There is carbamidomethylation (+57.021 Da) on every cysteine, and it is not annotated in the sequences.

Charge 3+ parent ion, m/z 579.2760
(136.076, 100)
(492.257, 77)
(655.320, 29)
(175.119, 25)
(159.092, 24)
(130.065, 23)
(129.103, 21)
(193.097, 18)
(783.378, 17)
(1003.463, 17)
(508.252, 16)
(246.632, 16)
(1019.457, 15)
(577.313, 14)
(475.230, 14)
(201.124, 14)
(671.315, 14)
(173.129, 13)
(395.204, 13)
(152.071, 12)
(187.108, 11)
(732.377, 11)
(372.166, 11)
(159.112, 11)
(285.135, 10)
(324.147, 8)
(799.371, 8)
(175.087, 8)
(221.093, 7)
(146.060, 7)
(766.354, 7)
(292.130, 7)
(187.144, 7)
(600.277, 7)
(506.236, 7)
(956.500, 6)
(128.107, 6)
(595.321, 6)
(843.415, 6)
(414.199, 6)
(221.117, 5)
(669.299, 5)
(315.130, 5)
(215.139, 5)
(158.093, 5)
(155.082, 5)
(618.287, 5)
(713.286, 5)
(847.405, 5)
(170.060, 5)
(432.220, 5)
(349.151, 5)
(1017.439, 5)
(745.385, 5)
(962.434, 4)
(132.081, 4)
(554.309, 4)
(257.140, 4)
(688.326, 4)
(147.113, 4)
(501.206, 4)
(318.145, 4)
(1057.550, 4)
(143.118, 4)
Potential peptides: no peptide assigned

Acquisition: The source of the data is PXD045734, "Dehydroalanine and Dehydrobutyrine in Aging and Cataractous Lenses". The specimen is from Homo sapiens. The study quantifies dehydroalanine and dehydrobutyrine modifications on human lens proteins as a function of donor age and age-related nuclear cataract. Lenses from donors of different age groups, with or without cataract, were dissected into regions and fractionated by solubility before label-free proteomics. Recorded for this sample: material: lens fiber cells; extract: urea-insoluble fraction; lens region: cortex. The proteins were cleaved with trypsin. Spectra were acquired by HCD fragmentation; the instrument was Q Exactive.